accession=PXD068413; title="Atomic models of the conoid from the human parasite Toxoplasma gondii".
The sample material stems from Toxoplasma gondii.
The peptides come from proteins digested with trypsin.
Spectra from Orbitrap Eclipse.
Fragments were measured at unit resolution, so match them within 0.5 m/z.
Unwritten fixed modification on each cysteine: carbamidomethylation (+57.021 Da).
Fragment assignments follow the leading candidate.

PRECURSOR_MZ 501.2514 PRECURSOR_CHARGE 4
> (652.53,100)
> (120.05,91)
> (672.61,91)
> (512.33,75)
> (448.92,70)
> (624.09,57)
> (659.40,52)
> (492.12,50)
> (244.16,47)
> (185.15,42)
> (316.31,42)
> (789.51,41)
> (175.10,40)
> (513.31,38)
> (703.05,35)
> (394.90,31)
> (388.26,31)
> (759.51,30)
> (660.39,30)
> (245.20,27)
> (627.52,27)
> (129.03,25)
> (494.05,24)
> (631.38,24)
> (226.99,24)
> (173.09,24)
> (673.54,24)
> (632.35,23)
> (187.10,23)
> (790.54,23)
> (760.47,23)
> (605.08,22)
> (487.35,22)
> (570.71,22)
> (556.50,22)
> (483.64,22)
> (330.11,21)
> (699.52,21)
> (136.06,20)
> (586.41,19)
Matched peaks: [(244.16, "y2"), (624.09, "y10++"), (672.61, "y11++"), (448.92, "y11+++"), (136.06, "b2++"), (512.33, "b5"), (659.40, "b6"), (330.11, "b6++"), (129.03, "y1-H2O"), (631.38, "a6"), (120.05, "F immonium")]
Candidate: NRPSGFPCEDESLRLPK
Estimated confidence: very likely, 90%
Competing matches: none
Calculated monoisotopic mass: 2000.9738 Da | Precursor mass error: +1.3 ppm | Share of listed intensity explained: 39% | Bond coverage: 5 of 16 | Protein's organism: Toxoplasma gondii